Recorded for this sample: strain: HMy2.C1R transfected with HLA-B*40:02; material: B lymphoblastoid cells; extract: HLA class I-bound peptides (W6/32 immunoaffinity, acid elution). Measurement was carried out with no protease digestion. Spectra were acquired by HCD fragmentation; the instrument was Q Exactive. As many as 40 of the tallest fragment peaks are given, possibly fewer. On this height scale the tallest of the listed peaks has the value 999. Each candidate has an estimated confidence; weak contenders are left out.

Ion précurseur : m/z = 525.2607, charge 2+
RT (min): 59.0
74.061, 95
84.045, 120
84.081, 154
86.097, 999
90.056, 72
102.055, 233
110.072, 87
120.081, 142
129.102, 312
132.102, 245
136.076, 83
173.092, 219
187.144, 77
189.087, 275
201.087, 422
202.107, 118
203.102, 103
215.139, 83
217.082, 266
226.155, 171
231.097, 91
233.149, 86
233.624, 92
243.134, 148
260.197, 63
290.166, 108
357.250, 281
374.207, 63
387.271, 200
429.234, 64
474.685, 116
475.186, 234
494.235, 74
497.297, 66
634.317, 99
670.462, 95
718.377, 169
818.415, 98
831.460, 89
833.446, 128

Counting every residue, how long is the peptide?
9 residues long.

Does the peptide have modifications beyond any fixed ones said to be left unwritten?
Affirmative: oxidation on M4.

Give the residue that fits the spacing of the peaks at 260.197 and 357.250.
The spacing of 97.053 matches proline (P), whose residue mass is 97.053.

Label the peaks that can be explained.
| m/z | ion |
|---|---|
| 132.102 | y(1)+ +L |
| 260.197 | y(2)+ +K |
| 357.250 | y(3)+ +P |
| 833.446 | y(7)+ |
| 217.082 | b(2)+ +SE |
| 189.087 | a(2)+ |
| 84.045 | E-H2O immonium |
| 84.081 | K-NH3 immonium |
| 86.097 | L/I immonium |
| 102.055 | E immonium |

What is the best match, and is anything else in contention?
SEEM[+15.9949]SLPKL (confidence 0.98)

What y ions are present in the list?
y1, y2, y3 and y7.

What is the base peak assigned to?
It is L/I immonium at m/z 86.097: the immonium ion of leucine or isoleucine.

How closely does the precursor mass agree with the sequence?
The m/z calculates to 525.2628, so the error is -4.0 ppm.

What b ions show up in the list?
b2.